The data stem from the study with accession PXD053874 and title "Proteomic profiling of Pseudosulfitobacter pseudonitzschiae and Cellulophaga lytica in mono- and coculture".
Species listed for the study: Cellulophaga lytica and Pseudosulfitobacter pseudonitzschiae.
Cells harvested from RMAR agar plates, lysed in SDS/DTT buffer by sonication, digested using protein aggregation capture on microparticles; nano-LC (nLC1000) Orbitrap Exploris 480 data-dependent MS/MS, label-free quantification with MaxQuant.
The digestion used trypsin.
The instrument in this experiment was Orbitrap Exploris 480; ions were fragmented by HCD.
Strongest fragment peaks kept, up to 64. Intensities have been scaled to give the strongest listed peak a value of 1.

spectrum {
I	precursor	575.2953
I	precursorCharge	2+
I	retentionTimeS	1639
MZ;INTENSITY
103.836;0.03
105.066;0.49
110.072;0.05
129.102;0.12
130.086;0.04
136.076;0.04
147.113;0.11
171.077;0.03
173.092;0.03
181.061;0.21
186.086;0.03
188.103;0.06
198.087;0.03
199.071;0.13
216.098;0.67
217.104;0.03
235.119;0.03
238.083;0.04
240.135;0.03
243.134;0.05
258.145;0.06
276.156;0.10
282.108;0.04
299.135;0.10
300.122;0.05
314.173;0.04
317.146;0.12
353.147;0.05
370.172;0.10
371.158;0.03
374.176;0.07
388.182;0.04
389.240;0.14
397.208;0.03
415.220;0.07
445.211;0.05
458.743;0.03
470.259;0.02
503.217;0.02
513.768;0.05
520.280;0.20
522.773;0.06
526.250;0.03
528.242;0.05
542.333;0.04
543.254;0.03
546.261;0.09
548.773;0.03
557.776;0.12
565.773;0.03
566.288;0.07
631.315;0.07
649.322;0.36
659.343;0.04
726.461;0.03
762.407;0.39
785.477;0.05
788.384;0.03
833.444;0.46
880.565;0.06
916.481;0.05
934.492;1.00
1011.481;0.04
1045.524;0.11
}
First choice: SQTAIEMLEK
Confidence: very high, 99%
Elemental formula: C48H84N12O18S | Theoretical neutral mass: 1148.5747 Da | Error: +1.1 ppm | Intensity explained: 73% | Organism: Cellulophaga lytica
Peak assignments:
y1-18: 129.10
y1-17: 130.09
y1: 147.11
internal-TA: 173.09
a2: 188.10
b2-18: 198.09
b2-17: 199.07
b2: 216.10
internal-IE: 243.13
y2-18: 258.15
y2: 276.16
b3-18: 299.14
b3-17: 300.12
internal-AIE: 314.17
b3: 317.15
b4-18: 370.17
b4-17: 371.16
internal-IEM: 374.18
b4: 388.18
y3: 389.24
internal-TAIE: 415.22
internal-AIEM: 445.21
y8-18(2+): 458.74
internal-EMLE: 503.22
y4: 520.28
y9-18(2+): 522.77
prec-18(2+): 566.29
y5-18: 631.32
y5: 649.32
y6: 762.41
y7: 833.44
y8-18: 916.48
y8: 934.49
y9-17: 1045.52